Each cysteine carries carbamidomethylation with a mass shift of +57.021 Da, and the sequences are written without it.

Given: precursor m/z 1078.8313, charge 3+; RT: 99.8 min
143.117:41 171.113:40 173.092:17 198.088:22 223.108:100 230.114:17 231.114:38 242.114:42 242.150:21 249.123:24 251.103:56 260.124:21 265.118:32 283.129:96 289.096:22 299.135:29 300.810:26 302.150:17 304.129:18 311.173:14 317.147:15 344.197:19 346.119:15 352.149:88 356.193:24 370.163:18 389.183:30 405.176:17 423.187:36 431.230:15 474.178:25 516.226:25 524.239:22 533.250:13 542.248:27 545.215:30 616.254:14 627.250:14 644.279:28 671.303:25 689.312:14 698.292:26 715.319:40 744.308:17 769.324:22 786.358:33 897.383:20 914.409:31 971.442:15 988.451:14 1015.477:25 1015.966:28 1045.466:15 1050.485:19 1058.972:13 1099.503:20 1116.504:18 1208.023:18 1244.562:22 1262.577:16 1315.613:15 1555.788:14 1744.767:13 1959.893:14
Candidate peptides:
* AVANCQAAQGQYVHTGSSGAASTQSLFTASYT - 0.99
Calculated monoisotopic mass: 3233.4684 Da
Error: +1.1 ppm
Bond coverage: 17 of 31
From protein: Fructose-bisphosphate aldolase B (Aldob, P00884)
Protein's organism: Rattus norvegicus
Measured neutral mass: 3233.472 Da
Termini: one end was not made by the enzyme
Order not shown by the fragments: A1-V2, V13-A21, T23-L26, T28-A29, Y31-T32
Ions assigned:
| m/z | ion |
|---|---|
| 143.117 | a2 |
| 171.113 | b2 |
| 173.092 | int(TA) |
| 223.108 | int(SY-28) |
| 230.114 | int(TQ) |
| 231.114 | int(FT-18) |
| 242.114 | int(AST-18) |
| 242.150 | b3 |
| 249.123 | int(FT) |
| 251.103 | int(SY) |
| 260.124 | int(AST) |
| 265.118 | y2-18 |
| 283.129 | y2 |
| 289.096 | int(CQ) |
| 299.135 | int(STQ-18) |
| 317.147 | int(STQ) |
| 346.119 | int(ANC) |
| 352.149 | y3-18 |
| 356.193 | b4 |
| 370.163 | y3 |
| 423.187 | y4-18 |
| 474.178 | int(ANCQ) |
| 516.226 | b5 |
| 524.239 | y5-18 |
| 542.248 | y5 |
| 627.250 | b6-17 |
| 644.279 | b6 |
| 671.303 | y6-18 |
| 689.312 | y6 |
| 698.292 | b7-17 |
| 715.319 | b7 |
| 769.324 | b8-17 |
| 786.358 | b8 |
| 897.383 | b9-17 |
| 914.409 | b9 |
| 971.442 | b10 |
| 1015.477 | b21^2+ |
| 1058.972 | b22^2+ |
| 1099.503 | b11 |
| 1208.023 | b25-18^2+ |
| 1244.562 | b12-18 |
| 1262.577 | b12 |

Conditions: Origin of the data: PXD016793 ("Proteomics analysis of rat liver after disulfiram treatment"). Sample organism: Rattus norvegicus. Conditions of this sample: strain: Sprague-Dawley; material: liver; treatment: disulfiram; dose: 100 mg/kg body weight; medium: standard diet; time: 12 weeks. The digest was prepared with trypsin. MS/MS on Q Exactive, fragmentation by HCD.